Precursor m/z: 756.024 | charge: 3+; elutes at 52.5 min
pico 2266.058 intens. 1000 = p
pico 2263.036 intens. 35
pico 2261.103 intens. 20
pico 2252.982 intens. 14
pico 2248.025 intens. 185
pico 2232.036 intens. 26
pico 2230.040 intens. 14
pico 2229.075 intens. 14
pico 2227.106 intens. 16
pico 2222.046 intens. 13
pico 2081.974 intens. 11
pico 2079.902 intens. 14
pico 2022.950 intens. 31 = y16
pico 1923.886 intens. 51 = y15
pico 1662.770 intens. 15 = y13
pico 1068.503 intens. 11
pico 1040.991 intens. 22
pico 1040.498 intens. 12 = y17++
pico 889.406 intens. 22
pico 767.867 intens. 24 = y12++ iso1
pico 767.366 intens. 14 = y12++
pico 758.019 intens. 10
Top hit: WGVFNEYNNDQKFYLSNK
Certainty: high
Alternatives: nothing close
Mods: none; Monoisotopic mass: 2265.0491 Da; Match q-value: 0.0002; Protein match: Calcium-activated chloride channel regulator 1 (CLCA1, F1MGZ5); Protein's organism: Bos taurus; Neutral mass: 2265.050 Da

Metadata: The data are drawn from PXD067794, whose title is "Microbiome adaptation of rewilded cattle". The sample under study is from Bos taurus. The proteins were cleaved with trypsin. Acquisition instrument: timsTOF Pro.